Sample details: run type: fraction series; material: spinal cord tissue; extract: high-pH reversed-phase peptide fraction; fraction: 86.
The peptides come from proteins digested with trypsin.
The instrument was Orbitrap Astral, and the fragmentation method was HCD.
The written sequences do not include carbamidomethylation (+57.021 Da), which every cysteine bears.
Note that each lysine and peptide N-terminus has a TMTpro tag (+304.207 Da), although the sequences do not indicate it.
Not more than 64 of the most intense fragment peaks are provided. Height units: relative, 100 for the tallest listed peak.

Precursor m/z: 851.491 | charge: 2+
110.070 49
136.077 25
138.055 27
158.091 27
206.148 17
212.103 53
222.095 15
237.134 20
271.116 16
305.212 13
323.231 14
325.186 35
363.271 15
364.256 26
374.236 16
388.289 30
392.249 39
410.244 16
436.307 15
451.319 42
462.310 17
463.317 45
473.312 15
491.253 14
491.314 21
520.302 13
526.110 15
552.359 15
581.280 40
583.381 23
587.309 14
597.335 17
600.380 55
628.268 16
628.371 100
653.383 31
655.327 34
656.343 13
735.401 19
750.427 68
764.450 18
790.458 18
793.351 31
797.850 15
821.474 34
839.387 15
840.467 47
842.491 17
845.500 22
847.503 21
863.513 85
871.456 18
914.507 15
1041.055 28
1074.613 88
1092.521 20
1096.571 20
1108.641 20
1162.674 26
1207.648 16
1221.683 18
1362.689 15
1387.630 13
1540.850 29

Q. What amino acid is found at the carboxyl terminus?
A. Lysine, i.e. K.

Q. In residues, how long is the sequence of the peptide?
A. A total of 10 residues.

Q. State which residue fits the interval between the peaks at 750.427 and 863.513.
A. A residue mass of 113.084, that of leucine or isoleucine (L/I), matches the observed gap of 113.086.

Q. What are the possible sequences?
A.
1) SVHPNLPSDK | secure, 99%

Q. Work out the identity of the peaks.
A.
| m/z | ion |
|---|---|
| 451.319 | y1 |
| 653.383 | y3 |
| 750.427 | y4 |
| 863.513 | y5 |
| 1074.613 | y7 |
| 392.249 | b1 |
| 491.314 | b2 |
| 628.371 | b3 |
| 845.500 | y5-H2O |
| 597.335 | y8-H2O²⁺ |
| 473.312 | b2-H2O |
| 364.256 | a1 |
| 463.317 | a2 |
| 600.380 | a3 |
| 842.491 | parent-H2O²⁺ |
| 212.103 | internal PN |
| 237.134 | internal VH |
| 325.186 | internal PNL |
| 110.070 | imm(H) |
| 305.212 | whole tag |

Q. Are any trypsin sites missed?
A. Zero.